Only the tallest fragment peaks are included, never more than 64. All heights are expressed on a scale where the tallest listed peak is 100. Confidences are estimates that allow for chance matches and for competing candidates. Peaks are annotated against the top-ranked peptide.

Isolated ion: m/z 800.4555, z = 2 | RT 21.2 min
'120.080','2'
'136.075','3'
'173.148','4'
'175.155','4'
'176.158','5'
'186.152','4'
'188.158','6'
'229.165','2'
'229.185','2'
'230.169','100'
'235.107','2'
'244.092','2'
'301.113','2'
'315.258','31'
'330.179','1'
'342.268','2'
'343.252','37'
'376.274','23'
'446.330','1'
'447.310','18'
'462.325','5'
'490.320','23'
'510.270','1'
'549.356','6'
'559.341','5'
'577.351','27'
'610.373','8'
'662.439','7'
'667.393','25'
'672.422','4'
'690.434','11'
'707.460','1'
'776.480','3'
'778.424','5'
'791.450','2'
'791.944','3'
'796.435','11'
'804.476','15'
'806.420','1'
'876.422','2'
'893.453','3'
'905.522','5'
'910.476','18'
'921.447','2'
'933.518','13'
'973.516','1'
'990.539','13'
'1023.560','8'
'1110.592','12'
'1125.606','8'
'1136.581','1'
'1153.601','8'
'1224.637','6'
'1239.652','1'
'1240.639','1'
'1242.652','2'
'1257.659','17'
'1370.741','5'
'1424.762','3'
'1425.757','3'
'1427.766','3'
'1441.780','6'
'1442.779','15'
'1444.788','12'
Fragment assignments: 376.27 [y1]; 447.31 [y2]; 610.37 [y3]; 667.39 [y4]; 796.44 [y5]; 910.48 [y6]; 1023.56 [y7]; 1110.59 [y8]; 1257.66 [y9]; 343.25 [b1]; 490.32 [b2]; 577.35 [b3]; 690.43 [b4]; 804.48 [b5]; 933.52 [b6]; 990.54 [b7]; 1153.60 [b8]; 1224.64 [b9]; 778.42 [y5-H2O]; 893.45 [y6-NH3]; 1239.65 [y9-H2O]; 1240.64 [y9-NH3]; 559.34 [b3-H2O]; 672.42 [b4-H2O]; 973.52 [b7-NH3]; 1136.58 [b8-NH3]; 315.26 [a1]; 462.33 [a2]; 549.36 [a3]; 662.44 [a4]; 776.48 [a5]; 905.52 [a6]; 1125.61 [a8]; 791.45 [parent-H2O++]; 791.94 [parent-NH3++]; 235.11 [internal FS]; 244.09 [internal NE]; 301.11 [internal NEG]; 120.08 [immonium F]; 136.08 [immonium Y]; 230.17 [intact tag]
Putative IDs: {"[+229.1629]-IFSLNEGYAK[+229.1629]": "high"}
Elemental formula: C69[13C]8H120N14[15N]2O20 | Monoisotopic mass: 1598.9074 Da | Error: -6.8 ppm

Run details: Digestion was done with trypsin. Fragmentation by HCD.